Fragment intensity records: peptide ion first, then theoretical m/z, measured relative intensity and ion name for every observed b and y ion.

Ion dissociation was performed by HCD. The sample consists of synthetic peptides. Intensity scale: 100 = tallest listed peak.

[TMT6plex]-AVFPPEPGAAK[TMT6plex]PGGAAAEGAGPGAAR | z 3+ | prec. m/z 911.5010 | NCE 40
175.119|17 y(1)
246.156|3 y(2)
300.167|2 y(7)++
301.207|90 b(1)
317.193|2 y(3)
400.276|100 b(2)
471.267|6 y(5)
528.289|7 y(6)
547.344|63 b(3)
599.326|3 y(7)
644.397|3 b(4)
656.347|28 y(8)
762.453|3 b(11)++
783.931|5 y(16)++
785.390|4 y(9)
819.450|3 y(17)++
854.968|2 y(18)++
856.427|5 y(10)
870.492|7 b(6)
883.479|2 y(19)++
927.464|5 y(11)
932.005|19 y(20)++
996.527|1 y(21)++
998.501|3 y(12)
1045.053|4 y(22)++
1055.523|5 y(13)
1093.579|7 y(23)++
1095.604|1 b(9)
1112.544|7 y(14)
1209.597|57 y(15)
1566.855|2 y(16)
1637.892|1 y(17)
1708.929|2 y(18)
1863.003|3 y(20)

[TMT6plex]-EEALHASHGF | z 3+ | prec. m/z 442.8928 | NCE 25
166.086|40 y(1)
223.108|78 y(2)
328.151|100 y(6)++
359.213|11 b(1)
360.167|13 y(3)
384.693|12 y(7)++
405.221|65 b(5)++
420.212|17 y(8)++
440.740|31 b(6)++
447.199|21 y(4)
484.256|27 b(7)++
488.255|29 b(2)
552.785|43 b(8)++
559.292|87 b(3)
581.296|40 b(9)++
655.295|42 y(6)
672.377|97 b(4)
809.435|9 b(5)
967.505|9 b(7)

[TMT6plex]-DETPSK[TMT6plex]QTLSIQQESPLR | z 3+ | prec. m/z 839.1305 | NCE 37
175.119|75 y(1)
345.197|67 b(1)
385.256|33 y(3)
472.288|100 y(4)
474.240|75 b(2)
558.819|33 b(6)++
575.287|75 b(3)
601.330|17 y(5)
622.848|58 b(7)++
673.372|67 b(8)++
729.389|25 y(6)
729.914|58 b(9)++
773.430|92 b(10)++
829.972|42 b(11)++
857.448|42 y(7)
879.010|8 y(13)++
894.001|50 b(12)++
958.030|25 b(13)++
970.532|25 y(8)
971.052|75 y(15)++
1021.576|33 y(16)++
1022.552|42 b(14)++
1057.564|75 y(9)
1066.068|17 b(15)++
1086.097|33 y(17)++
1170.648|50 y(10)
1171.136|33 b(17)++
1271.695|33 y(11)
1399.754|25 y(12)

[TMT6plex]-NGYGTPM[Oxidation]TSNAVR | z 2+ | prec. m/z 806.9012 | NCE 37
175.119|84 y(1)
274.187|4 y(2)
344.213|48 b(1)
345.224|8 y(3)
401.235|32 b(2)
459.267|8 y(4)
546.299|44 y(5)
564.298|32 b(3)
621.319|28 b(4)
647.347|16 y(6)
722.367|100 b(5)
891.435|8 y(8)
966.455|4 b(7)
1049.504|4 y(10)

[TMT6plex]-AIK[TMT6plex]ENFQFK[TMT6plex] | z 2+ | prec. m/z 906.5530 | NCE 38
301.207|81 b(1)
376.276|100 y(1)
414.291|37 b(2)
523.344|48 y(2)
645.385|16 b(7)++
651.403|29 y(3)
771.549|39 b(3)
900.592|30 b(4)
912.514|31 y(5)
1014.635|39 b(5)
1041.557|22 y(6)
1289.762|35 b(7)

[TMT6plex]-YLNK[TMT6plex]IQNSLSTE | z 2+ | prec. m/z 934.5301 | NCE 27
148.060|2 y(1)
249.108|4 y(2)
336.140|3 y(3)
393.234|15 b(1)
506.318|12 b(2)
536.256|1 y(5)
609.884|19 b(6)++
620.361|7 b(3)
650.299|2 y(6)
666.906|29 b(7)++
710.422|60 b(8)++
766.964|100 b(9)++
778.358|6 y(7)
810.480|90 b(10)++
861.004|53 b(11)++
891.442|2 y(8)
977.618|11 b(4)
1090.703|16 b(5)
1218.761|7 b(6)
1248.700|4 y(9)
1332.804|5 b(7)
1419.836|3 b(8)
1475.827|8 y(11)

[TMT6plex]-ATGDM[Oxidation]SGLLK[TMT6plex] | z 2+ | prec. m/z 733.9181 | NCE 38
301.207|71 b(1)
376.276|100 y(1)
402.255|29 b(2)
459.276|11 b(3)
489.360|38 y(2)
574.303|89 b(4)
602.444|9 y(3)
659.465|36 y(4)
721.339|3 b(5)
746.497|24 y(5)
808.371|1 b(6)
865.392|4 b(7)
893.533|2 y(6)
978.476|4 b(8)
1065.581|2 y(8)
1091.560|3 b(9)
1166.629|2 y(9)

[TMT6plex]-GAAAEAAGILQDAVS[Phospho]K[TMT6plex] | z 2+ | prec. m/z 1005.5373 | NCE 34
287.192|14 b(1)
358.229|28 b(2)
376.276|100 y(1)
429.266|40 b(3)
500.303|40 b(4)
629.346|73 b(5)
700.383|52 b(6)
771.420|48 b(7)
828.441|52 b(8)
941.525|66 b(9)
1054.609|23 b(10)
1182.668|10 b(11)
1297.695|44 b(12)
1368.732|10 b(13)

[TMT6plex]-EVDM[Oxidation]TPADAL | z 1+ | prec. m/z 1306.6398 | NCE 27
359.213|15 b(1)
458.281|23 b(2)
486.256|18 y(5)
573.308|92 b(3)
587.304|5 y(6)
720.344|27 b(4)
821.391|100 b(5)
849.366|2 y(8)
918.444|3 b(6)
948.434|4 y(9)
989.481|13 b(7)
1104.508|97 b(8)
1175.545|38 b(9)

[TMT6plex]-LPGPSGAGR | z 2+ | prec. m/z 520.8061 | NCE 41
175.119|33 y(1)
232.140|3 y(2)
272.646|3 y(6)++
303.178|2 y(3)
343.254|44 b(1)
349.683|3 y(8)++
360.199|4 y(4)
440.307|2 b(2)
447.231|3 y(5)
497.328|12 b(3)
544.284|7 y(6)
601.305|14 y(7)
698.358|100 y(8)
738.435|7 b(6)
809.472|2 b(7)